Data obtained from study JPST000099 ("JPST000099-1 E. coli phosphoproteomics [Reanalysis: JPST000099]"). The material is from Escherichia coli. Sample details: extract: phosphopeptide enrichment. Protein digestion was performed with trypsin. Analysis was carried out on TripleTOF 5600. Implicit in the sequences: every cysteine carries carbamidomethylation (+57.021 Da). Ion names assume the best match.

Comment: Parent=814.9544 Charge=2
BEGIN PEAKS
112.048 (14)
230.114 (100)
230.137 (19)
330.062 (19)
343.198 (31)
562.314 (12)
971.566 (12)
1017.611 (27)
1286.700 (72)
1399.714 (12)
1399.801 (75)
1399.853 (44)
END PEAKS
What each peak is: 230.114 is y2, 343.198 is y3, 1017.611 is y9, 1399.801 is b13
Hits:
  DISPQAPTHILIIPN (prob. 0.60)
  other (prob. 0.40)
Neutral mass: 1627.894 Da